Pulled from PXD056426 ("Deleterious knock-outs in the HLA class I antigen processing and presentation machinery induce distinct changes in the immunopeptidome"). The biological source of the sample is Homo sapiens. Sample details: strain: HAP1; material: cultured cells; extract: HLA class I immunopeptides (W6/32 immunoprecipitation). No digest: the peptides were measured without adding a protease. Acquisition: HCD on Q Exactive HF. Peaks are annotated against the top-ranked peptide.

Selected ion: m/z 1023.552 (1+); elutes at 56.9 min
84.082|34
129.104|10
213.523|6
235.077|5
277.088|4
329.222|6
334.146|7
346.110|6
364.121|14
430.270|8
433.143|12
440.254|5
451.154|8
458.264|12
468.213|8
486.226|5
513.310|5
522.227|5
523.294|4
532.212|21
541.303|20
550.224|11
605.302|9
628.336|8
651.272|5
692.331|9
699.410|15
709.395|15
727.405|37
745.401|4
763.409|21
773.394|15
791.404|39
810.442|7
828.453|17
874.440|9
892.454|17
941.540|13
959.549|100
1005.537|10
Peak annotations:
84.08 → immonium K-NH3
329.22 → b3
334.15 → internal M(ox)SV
346.11 → internal SEM(ox)-H2O
364.12 → internal SEM(ox)
430.27 → a4
440.25 → b4-H2O
451.15 → internal SEM(ox)S
458.26 → b4
541.30 → b5-CH4SO
605.30 → b5
628.34 → b6-CH4SO
692.33 → b6
727.41 → b7-CH4SO
763.41 → a7
773.39 → b7-H2O
791.40 → b7
828.45 → b8-CH4SO
874.44 → b8-H2O
892.45 → b8
959.55 → precursor-CH4SO
1005.54 → precursor-H2O
Proposed sequence: KLSEM(ox)SVTL
Confidence in the match: 99%
Modified residues: oxidation on M5
Formula: C43H78N10O16S
Theoretical neutral mass: 1022.5318 Da
Bonds covered: 6 of 8
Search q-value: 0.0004
Protein match: Kinesin-like protein KIF1A (KIF1A, Q12756)
Position in protein: 1480-1488
Precursor neutral mass: 1022.545 Da